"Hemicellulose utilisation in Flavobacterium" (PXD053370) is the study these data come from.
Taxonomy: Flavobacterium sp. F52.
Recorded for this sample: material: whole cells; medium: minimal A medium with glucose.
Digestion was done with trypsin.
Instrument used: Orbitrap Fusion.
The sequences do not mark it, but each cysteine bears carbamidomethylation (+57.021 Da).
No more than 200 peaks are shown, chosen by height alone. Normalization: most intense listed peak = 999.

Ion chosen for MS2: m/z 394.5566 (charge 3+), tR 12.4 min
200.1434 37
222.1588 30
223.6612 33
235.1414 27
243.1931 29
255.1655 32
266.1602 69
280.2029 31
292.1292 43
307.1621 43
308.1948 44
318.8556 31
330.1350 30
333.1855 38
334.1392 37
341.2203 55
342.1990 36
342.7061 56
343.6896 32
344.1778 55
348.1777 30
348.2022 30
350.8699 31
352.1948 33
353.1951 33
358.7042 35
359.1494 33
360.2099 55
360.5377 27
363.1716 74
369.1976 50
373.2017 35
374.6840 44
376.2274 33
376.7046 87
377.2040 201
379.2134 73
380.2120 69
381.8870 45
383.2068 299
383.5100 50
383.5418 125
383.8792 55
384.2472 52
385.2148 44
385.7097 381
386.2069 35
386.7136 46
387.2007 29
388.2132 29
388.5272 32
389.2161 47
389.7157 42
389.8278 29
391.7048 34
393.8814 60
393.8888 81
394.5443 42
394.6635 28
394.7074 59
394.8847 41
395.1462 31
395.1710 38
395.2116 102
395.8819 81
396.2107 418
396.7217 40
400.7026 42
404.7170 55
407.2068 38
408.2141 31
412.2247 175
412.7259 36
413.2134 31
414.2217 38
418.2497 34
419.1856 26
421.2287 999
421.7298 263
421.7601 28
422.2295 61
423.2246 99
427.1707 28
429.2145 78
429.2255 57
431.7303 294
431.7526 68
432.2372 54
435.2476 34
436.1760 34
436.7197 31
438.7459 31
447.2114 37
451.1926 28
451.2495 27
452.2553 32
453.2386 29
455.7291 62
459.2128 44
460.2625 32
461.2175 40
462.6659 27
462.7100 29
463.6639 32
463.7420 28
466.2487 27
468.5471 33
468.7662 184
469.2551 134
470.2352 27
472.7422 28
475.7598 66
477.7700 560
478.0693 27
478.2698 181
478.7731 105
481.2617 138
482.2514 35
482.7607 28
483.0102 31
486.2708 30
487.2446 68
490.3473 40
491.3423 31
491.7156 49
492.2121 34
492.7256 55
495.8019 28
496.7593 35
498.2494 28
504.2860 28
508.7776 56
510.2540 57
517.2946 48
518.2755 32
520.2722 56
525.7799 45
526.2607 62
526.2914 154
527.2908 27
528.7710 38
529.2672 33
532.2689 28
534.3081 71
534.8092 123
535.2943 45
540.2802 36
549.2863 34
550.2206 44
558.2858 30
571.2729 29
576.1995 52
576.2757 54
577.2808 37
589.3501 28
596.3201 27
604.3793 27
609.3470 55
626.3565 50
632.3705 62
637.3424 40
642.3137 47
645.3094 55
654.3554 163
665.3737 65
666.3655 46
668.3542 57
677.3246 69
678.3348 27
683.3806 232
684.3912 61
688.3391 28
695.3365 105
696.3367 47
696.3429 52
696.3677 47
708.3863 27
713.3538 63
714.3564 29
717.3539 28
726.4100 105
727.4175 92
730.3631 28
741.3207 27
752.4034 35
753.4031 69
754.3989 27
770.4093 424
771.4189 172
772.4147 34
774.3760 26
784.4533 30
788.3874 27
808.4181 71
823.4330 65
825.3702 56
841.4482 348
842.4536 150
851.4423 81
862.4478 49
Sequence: NLIASGDKVHK
Reliability: very strong
Mods: none; Theoretical neutral mass: 1180.6564 Da; Mass error: -7.1 ppm; Measured neutral mass: 1180.648 Da
Fragment matches: 266.1602: y2-H2O; 333.1855: y6-H2O^2+; 341.2203: b3; 342.1990: y6^2+; 376.7046: y7-H2O^2+; 385.7097: y7^2+; 391.7048: b8-NH3^2+; 412.2247: y8-H2O^2+; 412.7259: y8-H2O^2+ isotope; 421.2287: y8^2+; 421.7298: y8^2+ isotope; 422.2295: y8^2+ 2nd isotope; 468.7662: y9-H2O^2+; 469.2551: y9-NH3^2+; 477.7700: y9^2+; 478.2698: y9^2+ isotope; 478.7731: y9^2+ 2nd isotope; 482.2514: b5-NH3; 518.2755: b10^2+; 534.3081: y10^2+; 626.3565: y5; 665.3737: y6-H2O; 666.3655: y6-NH3; 683.3806: y6; 752.4034: y7-H2O; 770.4093: y7; 771.4189: y7 isotope; 823.4330: y8-H2O; 841.4482: y8; 842.4536: y8 isotope